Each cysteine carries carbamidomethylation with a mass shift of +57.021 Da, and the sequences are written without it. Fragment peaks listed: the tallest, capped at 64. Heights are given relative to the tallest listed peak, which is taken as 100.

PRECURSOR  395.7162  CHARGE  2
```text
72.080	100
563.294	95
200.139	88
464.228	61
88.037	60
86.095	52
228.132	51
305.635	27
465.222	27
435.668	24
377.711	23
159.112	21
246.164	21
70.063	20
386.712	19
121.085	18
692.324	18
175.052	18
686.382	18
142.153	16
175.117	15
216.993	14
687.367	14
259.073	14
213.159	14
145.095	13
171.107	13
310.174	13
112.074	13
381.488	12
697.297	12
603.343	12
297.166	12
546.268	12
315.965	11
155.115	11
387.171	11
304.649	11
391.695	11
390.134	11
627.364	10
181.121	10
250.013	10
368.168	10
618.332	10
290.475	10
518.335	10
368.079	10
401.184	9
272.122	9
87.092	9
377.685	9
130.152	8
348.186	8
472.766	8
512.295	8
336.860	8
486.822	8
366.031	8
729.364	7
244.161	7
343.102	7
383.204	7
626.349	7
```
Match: NLVSMAR
Est. probability: 70%
Observed mass: 789.418 Da
Ion assignments:
```text
72.080	100 "V immonium"
563.294	95 "y(5)"
200.139	88 "a(2)"
464.228	61 "y(4)"
88.037	60 "none"
86.095	52 "L/I immonium"
228.132	51 "b(2)"
305.635	27 "none"
465.222	27 "none"
435.668	24 "none"
377.711	23 "none"
159.112	21 "none"
246.164	21 "none"
70.063	20 "none"
386.712	19 "prec-H2O^2"
121.085	18 "none"
692.324	18 "none"
175.052	18 "none"
686.382	18 "none"
142.153	16 "none"
175.117	15 "y(1)"
216.993	14 "none"
687.367	14 "none"
259.073	14 "none"
213.159	14 "int. LV"
145.095	13 "none"
171.107	13 "none"
310.174	13 "b(3)-NH3"
112.074	13 "none"
381.488	12 "none"
697.297	12 "none"
603.343	12 "none"
297.166	12 "none"
546.268	12 "y(5)-NH3"
315.965	11 "none"
155.115	11 "none"
387.171	11 "none"
304.649	11 "none"
391.695	11 "none"
390.134	11 "none"
627.364	10 "none"
181.121	10 "none"
250.013	10 "none"
368.168	10 "none"
618.332	10 "none"
290.475	10 "none"
518.335	10 "none"
368.079	10 "none"
401.184	9 "none"
272.122	9 "none"
87.092	9 "none"
377.685	9 "none"
130.152	8 "none"
348.186	8 "none"
472.766	8 "none"
512.295	8 "none"
336.860	8 "none"
486.822	8 "none"
366.031	8 "none"
729.364	7 "none"
244.161	7 "none"
343.102	7 "none"
383.204	7 "none"
626.349	7 "none"
```

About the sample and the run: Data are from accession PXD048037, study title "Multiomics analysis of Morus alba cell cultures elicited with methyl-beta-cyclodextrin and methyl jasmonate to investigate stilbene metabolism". Source organism: Morus alba. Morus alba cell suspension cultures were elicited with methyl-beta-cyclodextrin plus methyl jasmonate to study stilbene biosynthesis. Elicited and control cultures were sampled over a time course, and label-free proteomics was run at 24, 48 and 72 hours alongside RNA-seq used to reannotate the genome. Experimental condition: material: suspension culture cells; extract: total protein, phenol extraction, tryptic digest; treatment: control (unelicited); time: 24 h. The peptides result from digestion with trypsin. For these measurements the instrument was 6550 iFunnel Q-TOF LC/MS and fragmentation was done by CID.